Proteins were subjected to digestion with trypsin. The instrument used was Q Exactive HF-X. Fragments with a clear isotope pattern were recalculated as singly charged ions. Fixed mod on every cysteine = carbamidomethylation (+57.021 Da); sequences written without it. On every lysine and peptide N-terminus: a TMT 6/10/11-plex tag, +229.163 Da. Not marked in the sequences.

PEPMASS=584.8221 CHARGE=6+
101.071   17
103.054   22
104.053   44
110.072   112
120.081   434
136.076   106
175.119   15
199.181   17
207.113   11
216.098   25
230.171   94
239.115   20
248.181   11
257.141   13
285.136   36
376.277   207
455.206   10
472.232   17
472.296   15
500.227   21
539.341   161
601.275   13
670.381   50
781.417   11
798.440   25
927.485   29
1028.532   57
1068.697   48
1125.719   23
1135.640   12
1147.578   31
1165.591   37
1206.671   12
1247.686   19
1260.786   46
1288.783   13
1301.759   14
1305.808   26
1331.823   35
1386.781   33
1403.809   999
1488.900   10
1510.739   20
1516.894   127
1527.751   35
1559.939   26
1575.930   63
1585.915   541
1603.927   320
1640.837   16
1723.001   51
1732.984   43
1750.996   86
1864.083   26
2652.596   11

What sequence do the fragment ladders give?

The precursor at m/z 584.8221 with charge 6+ has a neutral mass of 3502.889 Da.

y ladder, read from the C-terminal end, beginning with water plus a proton (19.018):
y1 376.277: +357.259 = K(+229.16)
y2 539.341: +163.064 = Y
y3 670.381: +131.040 = M
y4 798.440: +128.059 = Q
y5 927.485: +129.045 = E
y6 1028.532: +101.047 = T
y7 1165.591: +137.059 = H
y? 1527.751: +362.160 = residues left unassigned
y? 1640.837: +113.086 = L/I
Last y -> MH+ (whole peptide): 1863.06 = residues left unassigned

b-ion ladder, read starting at the N-terminus, from a single proton (1.007):
b? 1068.697: +1067.690 = residues left unassigned
b? 1125.719: +57.022 = G
b? 1288.783: +163.064 = Y
b? 1403.809: +115.026 = D
b? 1516.894: +113.085 = L/I
b? 1603.927: +87.033 = S
b? 1750.996: +147.069 = F
b? 1864.083: +113.087 = L/I

These singly charged ions give only part of the sequence: <gap 1067.690>GYDLSFLL<gap 362.160>HTEQMYK. I and L are not distinguished.

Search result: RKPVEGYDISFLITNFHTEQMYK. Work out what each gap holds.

[+229.1629]-RK[+229.1629]PVE weighs 1067.686, for the gap of 1067.690.
TNF weighs 362.159, for the gap of 362.160.
Calculated mass 3502.889 Da; observed 3502.889 Da.

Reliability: confident
Peaks accounted for:
y1 376.277
y2 539.341
y3 670.381
y4 798.440
y5 927.485
y6 1028.532
y7 1165.591
y10 1527.751
y11 1640.837
b5 1068.697
b6 1125.719
b7 1288.783
b8 1403.809
b9 1516.894
b10 1603.927
b11 1750.996
b12 1864.083
y4-17 781.417
y7-18 1147.578
b8-17 1386.781
b10-18 1585.915
b11-18 1732.984
a7 1260.786
a9 1488.900
a10 1575.930
a11 1723.001
int(TN) 216.098
int(HT) 239.115
int(FH-28) 257.141
int(FH) 285.136
int(TNFH) 500.227
immonium Q 101.071
immonium M 104.053
immonium H 110.072
immonium F 120.081
immonium Y 136.076
whole tag 230.171